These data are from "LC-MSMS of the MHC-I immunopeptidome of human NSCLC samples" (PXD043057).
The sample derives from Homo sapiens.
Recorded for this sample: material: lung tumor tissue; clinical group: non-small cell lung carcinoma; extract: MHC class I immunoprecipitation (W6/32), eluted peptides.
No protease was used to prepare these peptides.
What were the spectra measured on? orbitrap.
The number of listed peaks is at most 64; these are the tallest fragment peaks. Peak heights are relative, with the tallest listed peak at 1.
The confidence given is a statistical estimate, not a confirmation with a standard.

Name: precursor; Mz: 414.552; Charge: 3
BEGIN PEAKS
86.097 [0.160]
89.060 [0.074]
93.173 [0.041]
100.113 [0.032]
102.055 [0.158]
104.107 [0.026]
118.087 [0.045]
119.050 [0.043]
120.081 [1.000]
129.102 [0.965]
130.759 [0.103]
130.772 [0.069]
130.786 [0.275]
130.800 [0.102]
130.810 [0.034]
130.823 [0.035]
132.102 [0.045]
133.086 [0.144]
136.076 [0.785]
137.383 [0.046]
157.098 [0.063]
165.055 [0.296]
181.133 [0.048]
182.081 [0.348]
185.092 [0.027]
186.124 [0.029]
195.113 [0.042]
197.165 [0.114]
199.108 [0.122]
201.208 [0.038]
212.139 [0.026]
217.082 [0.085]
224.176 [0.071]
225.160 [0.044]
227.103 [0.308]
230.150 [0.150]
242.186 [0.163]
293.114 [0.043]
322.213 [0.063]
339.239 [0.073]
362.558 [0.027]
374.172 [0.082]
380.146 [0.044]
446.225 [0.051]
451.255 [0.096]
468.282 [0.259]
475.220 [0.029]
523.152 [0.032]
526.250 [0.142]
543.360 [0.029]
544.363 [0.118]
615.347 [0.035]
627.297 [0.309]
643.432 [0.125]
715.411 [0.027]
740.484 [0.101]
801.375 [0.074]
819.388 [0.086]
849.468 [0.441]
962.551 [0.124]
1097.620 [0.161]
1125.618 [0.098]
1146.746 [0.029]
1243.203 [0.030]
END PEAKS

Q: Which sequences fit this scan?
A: {"KLPEFTKSEY": "very high, 99%"}

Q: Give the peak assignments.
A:
- imm(L/I), 86.097
- imm(E), 102.055
- imm(F), 120.081
- imm(Y), 136.076
- y1, 182.081
- int PE-CO, 199.108
- int TK-H2O, 212.139
- int SE, 217.082
- b2-H2O, 224.176
- b2-NH3, 225.160
- int PE, 227.103
- int TK, 230.150
- b2, 242.186
- y2-H2O, 293.114
- b3-NH3, 322.213
- b3, 339.239
- int PEF, 374.172
- y3-H2O, 380.146
- int TKSE, 446.225
- b4-NH3, 451.255
- b4, 468.282
- int PEFT, 475.220
- y4, 526.250
- b5, 615.347
- y5, 627.297